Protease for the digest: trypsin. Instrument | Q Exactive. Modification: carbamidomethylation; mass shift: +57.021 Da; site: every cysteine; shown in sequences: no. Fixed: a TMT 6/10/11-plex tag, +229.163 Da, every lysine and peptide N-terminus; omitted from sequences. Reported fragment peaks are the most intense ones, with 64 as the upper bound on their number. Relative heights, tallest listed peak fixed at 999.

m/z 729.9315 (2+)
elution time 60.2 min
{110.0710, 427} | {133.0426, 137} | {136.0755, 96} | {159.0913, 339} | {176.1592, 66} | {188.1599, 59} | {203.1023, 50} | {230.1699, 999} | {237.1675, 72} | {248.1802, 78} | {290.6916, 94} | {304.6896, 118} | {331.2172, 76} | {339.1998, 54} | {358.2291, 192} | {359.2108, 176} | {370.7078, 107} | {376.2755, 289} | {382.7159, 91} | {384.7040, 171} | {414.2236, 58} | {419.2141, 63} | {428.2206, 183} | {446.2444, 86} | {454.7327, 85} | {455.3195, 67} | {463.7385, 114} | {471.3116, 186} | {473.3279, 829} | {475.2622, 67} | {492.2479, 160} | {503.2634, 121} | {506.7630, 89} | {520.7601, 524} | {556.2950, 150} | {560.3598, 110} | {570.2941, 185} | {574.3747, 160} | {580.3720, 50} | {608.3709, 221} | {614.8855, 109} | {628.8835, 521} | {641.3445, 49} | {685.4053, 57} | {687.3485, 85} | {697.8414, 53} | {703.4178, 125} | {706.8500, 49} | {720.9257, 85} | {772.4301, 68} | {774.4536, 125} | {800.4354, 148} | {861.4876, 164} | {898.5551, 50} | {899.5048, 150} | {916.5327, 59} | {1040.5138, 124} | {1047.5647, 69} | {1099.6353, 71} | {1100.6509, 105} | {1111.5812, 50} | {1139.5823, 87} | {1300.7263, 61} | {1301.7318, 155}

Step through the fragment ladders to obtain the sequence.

The precursor ion at m/z 729.9315 carries charge 2+, so its neutral mass is 1457.848 Da.

Reading the y ions from the C-terminus, with water plus a proton (19.018) as the start:
y2 203.1023: +184.0845 = possibly P + S
y3 560.3598: +357.2575 = K(+229.16)
y? 1100.6509: +540.2911 = a gap of unknown composition
From the last y ion to the intact peptide (MH+): 358.20 = E with the terminal +229.16

b fragments, read from the N-terminus, starting with one proton (1.007):
b1 359.2108: +358.2035 = E with the terminal +229.16
b2 446.2444: +87.0336 = S
b3 503.2634: +57.0190 = G
b5 687.3485: +184.0851 = possibly P + S
b6 800.4354: +113.0869 = L/I
b7 899.5048: +99.0694 = V
Subtract the last b ion from the whole peptide (MH+, less water): 541.34 = a gap of unknown composition

Sequence with mass gaps: ESG(184.0851 Da)LVK(184.0845 Da). Mass does not tell L from I, so L stands for either.

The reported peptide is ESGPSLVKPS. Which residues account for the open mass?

184.0851 = PS (calculated 184.085)
184.0845 = PS (calculated 184.085)
Calculated mass 1457.850 Da; observed 1457.848 Da.

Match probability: 0.99
Peak identities:
203.1023 y2
230.1699 whole tag
331.2172 a1
359.2108 b1
446.2444 b2
503.2634 b3
560.3598 y3
628.8835 b8(2+)
687.3485 b5
720.9257 precursor-18(2+)
800.4354 b6
899.5048 b7
1100.6509 y9